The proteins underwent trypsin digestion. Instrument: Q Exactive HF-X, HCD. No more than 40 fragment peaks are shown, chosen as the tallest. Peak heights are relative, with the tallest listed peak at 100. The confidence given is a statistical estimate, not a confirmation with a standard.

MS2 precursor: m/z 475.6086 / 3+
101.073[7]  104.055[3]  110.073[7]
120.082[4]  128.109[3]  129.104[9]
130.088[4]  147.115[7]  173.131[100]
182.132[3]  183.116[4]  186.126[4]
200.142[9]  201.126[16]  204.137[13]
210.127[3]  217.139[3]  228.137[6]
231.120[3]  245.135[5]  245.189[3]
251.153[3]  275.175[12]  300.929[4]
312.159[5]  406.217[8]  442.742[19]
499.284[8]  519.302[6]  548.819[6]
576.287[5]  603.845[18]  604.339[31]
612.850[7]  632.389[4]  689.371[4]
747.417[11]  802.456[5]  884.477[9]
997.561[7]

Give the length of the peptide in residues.
A total of 13 residues.

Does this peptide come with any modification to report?
No, nothing to report.

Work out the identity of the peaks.
y1 +K 147.12 | y2 +G 204.14 | y3 +A 275.18 | y4 +M 406.22 | y5 +L 519.30 | y6 +I 632.39 | y7 +D 747.42 | y8 +H 884.48 | y8++ 442.74 | y9 +L 997.56 | y9++ 499.28 | y10++ +V 548.82 | y11++ +Q 612.85 | b2 +SL 201.13 | y1-H2O 129.10 | y1-NH3 130.09 | y2-H2O 186.13 | y11-H2O++ 603.85 | y11-NH3++ 604.34 | b2-H2O 183.12 | b3-NH3 312.16 | a2 173.13 | internal QV-CO 200.14 | internal LM-CO 217.14 | internal QV 228.14 | internal LM 245.14 | internal LH 251.15 | imm. Q 101.07 | imm. M 104.06 | imm. H 110.07

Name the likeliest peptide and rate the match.
SLQVLHDILMAGK, probability 0.99

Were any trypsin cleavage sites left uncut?
No.

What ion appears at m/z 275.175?
The ion y3 accounts for m/z 275.175: the last 3 residues (AGK), charge 1+.

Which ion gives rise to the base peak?
For m/z 173.131, the assignment is a2: the first 2 residues (SL), charge 1+, minus CO.

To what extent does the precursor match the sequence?
The error is +12.8 ppm relative to the theoretical m/z of 475.6025.